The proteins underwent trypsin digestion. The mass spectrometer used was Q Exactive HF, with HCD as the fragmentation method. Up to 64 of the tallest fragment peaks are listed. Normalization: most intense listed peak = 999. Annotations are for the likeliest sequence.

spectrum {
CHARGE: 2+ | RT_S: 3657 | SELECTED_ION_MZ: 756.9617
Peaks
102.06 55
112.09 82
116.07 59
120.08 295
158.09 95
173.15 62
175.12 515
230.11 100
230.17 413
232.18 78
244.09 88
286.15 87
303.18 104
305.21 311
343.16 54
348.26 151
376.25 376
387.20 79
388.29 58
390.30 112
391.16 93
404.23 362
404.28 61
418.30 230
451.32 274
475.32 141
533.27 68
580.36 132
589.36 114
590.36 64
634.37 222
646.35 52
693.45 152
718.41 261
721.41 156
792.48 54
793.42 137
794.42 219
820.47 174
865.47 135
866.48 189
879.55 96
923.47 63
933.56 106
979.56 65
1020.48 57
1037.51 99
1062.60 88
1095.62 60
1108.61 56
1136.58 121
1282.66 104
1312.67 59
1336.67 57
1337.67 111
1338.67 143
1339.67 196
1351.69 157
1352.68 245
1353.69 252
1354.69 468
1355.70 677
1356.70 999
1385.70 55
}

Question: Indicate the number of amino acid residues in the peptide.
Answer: A total of 8 residues.

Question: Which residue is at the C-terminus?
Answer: K, lysine.

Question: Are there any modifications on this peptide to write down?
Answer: Affirmative: a TMTpro tag on the N-terminus and a TMTpro tag on K8.

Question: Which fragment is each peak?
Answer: y1 = 451.32; y2 = 580.36; y3 = 693.45; y5 = 879.55; y7 = 1095.62; b1 = 418.30; b3 = 634.37; b4 = 721.41; b5 = 820.47; b6 = 933.56; b7 = 1062.60; a1 = 390.30; a5 = 792.48; imm E = 102.06; tag ion = 305.21

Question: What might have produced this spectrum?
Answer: (tmtpro)-LTDSVLEK(tmtpro), almost certain
Probable second peptide in the scan: (tmtpro)-AVNEFLETQR [z=2] - y1 = 175.12; y2 = 303.18; y3 = 404.23; b2 = 475.32; y4 = 533.27; b3 = 589.36; y5 = 646.35; b4 = 718.41; y6 = 793.42; b5 = 865.47